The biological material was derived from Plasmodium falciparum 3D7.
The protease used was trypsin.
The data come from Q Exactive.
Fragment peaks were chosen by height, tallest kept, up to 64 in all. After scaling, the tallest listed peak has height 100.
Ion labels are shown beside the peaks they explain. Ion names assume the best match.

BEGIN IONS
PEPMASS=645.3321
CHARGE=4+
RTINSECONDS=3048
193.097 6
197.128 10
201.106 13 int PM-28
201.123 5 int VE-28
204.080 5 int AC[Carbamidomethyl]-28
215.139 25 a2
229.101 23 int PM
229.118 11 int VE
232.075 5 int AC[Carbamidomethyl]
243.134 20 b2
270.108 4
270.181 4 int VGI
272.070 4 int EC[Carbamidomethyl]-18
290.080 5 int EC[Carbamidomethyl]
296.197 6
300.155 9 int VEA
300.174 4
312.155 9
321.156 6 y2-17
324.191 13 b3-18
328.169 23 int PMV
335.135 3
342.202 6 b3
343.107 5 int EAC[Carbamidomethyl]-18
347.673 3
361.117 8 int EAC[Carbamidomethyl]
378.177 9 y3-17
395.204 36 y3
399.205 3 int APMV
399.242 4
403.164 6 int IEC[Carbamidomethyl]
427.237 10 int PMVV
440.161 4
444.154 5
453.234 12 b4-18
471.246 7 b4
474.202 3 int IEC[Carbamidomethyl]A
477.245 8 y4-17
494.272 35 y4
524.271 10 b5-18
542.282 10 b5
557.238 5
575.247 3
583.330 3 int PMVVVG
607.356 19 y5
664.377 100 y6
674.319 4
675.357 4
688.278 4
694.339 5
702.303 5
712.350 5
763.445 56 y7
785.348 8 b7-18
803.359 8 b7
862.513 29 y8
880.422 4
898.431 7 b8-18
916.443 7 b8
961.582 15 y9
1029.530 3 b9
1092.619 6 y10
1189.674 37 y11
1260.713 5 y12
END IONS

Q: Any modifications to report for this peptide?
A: Yes. Modification entry: carbamidomethylation on C6 and carbamidomethylation on C11.

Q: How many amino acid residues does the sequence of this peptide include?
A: A total of 23 residues.

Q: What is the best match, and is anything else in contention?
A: EIVEAC[Carbamidomethyl]TIIEC[Carbamidomethyl]APMVVVGIVGYR (firm, 99%)